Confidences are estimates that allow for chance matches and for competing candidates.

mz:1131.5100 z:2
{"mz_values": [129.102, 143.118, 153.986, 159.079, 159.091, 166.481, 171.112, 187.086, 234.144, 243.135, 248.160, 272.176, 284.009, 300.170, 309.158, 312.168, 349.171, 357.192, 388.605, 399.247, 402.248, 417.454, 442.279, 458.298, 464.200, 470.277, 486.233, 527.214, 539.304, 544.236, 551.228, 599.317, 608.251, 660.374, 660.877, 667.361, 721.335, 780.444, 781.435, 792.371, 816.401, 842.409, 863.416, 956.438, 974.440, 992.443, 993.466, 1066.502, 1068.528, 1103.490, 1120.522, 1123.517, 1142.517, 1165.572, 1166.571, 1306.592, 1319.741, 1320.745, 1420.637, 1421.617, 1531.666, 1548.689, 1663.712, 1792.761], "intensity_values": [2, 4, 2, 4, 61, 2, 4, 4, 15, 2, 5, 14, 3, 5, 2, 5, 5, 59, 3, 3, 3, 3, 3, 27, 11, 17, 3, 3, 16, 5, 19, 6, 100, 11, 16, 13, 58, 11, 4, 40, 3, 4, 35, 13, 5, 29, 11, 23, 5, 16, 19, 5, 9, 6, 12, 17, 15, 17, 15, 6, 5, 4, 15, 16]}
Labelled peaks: y2 (234.14), y3 (349.17), y4 (464.20), y5 (551.23), y6 (608.25), y7 (721.34), y8 (792.37), y9 (863.42), y10 (992.44), y11 (1120.52), y12 (1306.59), y13 (1420.64), y14 (1548.69), y15 (1663.71), y16 (1792.76), b2 (171.11), b3 (357.19), b4 (470.28), b5 (599.32), b7 (842.41), b8 (956.44), b9 (1142.52), y1-H2O (129.10), y10-H2O (974.44), y11-NH3 (1103.49), y14-NH3 (1531.67), a2 (143.12), a4 (442.28), int(IE) (243.14), int(WI-CO) (272.18), int(WI) (300.17), int(WIED) (544.24), immonium W (159.09)
Hits:
1. AVWIEDQNWQEAALGSDDSK	very likely, 90%
Modified residues: none
Theoretical neutral mass: 2261.0237 Da
Share of listed intensity explained: 72%
Backbone bonds with an ion: 17 of 19
Protein's organism: Homo sapiens
Neutral mass: 2261.005 Da
Order taken from the database: A1-V2, S19-K20

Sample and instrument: This sample is of Homo sapiens origin. Spectra were acquired by HCD fragmentation.